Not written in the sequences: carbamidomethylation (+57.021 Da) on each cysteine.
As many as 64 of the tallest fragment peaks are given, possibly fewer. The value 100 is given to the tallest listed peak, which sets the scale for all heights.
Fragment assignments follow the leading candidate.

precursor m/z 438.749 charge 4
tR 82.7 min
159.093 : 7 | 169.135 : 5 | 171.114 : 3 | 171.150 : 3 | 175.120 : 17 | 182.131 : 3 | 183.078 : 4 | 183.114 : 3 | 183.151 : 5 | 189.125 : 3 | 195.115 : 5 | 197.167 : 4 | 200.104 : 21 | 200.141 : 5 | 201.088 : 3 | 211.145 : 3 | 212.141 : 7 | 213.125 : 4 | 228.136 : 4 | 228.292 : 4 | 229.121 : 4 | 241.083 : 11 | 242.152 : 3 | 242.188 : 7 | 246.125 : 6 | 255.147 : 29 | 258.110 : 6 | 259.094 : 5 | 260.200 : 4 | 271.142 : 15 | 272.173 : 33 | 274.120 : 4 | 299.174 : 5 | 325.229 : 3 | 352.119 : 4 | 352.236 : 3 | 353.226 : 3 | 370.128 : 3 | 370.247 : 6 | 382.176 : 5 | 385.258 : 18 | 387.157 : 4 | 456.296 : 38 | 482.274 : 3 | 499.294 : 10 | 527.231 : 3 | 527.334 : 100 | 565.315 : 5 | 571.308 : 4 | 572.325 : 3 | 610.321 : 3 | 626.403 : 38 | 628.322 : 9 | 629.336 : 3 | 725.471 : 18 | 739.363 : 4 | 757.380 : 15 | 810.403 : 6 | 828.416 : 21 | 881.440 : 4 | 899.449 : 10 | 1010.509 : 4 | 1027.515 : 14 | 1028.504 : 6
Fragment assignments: 171.114 = internal-VA, 175.120 = y1, 183.078 = internal-EA-H2O, 183.151 = internal-LP-CO, 200.104 = internal-AQ, 200.141 = internal-QV-CO, 201.088 = internal-EA, 211.145 = internal-LP, 228.136 = internal-QV, 241.083 = internal-EE-H2O, 242.152 = internal-IQ, 242.188 = b2, 255.147 = y2-NH3, 258.110 = internal-QE, 259.094 = internal-EE, 271.142 = internal-AAQ, 272.173 = y2, 299.174 = internal-AQV, 352.236 = b3-H2O, 370.247 = b3, 385.258 = y3, 387.157 = internal-QEE, 456.296 = y4, 499.294 = b4, 527.334 = y5, 610.321 = b5-H2O, 626.403 = y6, 725.471 = y7, 739.363 = b6-H2O, 757.380 = b6, 810.403 = b7-H2O, 828.416 = b7, 881.440 = b8-H2O, 899.449 = b8, 1027.515 = b9
Proposed peptide: KIQEEEAAQVVAALPR - secure
Molecular formula: C76H130N22O25 | Calculated mass: 1750.9577 Da | Species: Bombyx mori | Order not shown by the fragments: K1-I2

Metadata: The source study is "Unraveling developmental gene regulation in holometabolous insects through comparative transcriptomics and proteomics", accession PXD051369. The sample is from Bombyx mori. The sample: material: whole animal; time: egg, freshly laid (white); stage: egg. Proteins were digested with trypsin. The peptide ions were fragmented by HCD; the mass spectrometer was Orbitrap Exploris 480.